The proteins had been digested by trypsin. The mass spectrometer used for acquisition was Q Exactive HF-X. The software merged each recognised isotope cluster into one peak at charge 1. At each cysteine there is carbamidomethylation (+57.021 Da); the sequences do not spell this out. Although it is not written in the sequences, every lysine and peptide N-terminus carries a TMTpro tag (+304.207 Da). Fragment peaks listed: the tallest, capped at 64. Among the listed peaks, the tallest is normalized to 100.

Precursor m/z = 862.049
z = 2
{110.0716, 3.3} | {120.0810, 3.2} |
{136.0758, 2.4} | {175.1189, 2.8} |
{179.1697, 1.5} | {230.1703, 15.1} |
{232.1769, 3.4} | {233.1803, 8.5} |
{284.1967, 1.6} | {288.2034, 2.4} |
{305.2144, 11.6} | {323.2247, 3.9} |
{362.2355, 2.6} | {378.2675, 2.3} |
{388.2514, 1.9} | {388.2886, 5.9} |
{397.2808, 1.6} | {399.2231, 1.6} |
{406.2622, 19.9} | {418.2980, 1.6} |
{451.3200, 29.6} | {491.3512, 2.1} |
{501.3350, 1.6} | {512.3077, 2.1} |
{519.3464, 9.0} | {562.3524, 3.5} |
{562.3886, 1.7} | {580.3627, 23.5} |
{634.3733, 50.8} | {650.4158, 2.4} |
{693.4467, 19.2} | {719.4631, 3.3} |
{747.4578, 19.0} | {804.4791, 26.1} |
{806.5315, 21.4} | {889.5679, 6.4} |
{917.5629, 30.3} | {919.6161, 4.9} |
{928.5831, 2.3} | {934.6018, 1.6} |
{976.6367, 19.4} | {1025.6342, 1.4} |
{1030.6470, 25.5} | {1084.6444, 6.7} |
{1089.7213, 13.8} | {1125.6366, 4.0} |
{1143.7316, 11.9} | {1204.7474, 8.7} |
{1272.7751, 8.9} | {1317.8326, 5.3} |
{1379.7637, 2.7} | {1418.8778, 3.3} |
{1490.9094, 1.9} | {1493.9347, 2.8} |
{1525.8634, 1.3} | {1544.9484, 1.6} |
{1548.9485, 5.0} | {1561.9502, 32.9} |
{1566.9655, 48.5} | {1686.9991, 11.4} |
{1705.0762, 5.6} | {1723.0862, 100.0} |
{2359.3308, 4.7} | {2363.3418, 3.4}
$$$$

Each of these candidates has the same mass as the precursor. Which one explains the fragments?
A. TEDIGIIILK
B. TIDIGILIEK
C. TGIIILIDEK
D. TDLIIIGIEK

B: TIDIGILIEK.

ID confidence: 0.99
Peak assignments: 284.1967 = int IGI, 305.2144 = whole tag, 378.2675 = a(1), 397.2808 = int IGIL, 399.2231 = int IDIG, 406.2622 = b(1), 451.3200 = y(1), 491.3512 = a(2), 501.3350 = b(2)-H2O, 519.3464 = b(2), 562.3524 = y(2)-H2O, 580.3627 = y(2), 634.3733 = b(3), 650.4158 = y(9)-H2O++, 693.4467 = y(3), 719.4631 = a(4), 747.4578 = b(4), 804.4791 = b(5), 806.5315 = y(4), 889.5679 = a(6), 917.5629 = b(6), 919.6161 = y(5), 976.6367 = y(6), 1030.6470 = b(7), 1089.7213 = y(7), 1143.7316 = b(8), 1204.7474 = y(8), 1272.7751 = b(9), 1317.8326 = y(9), 1723.0862 = p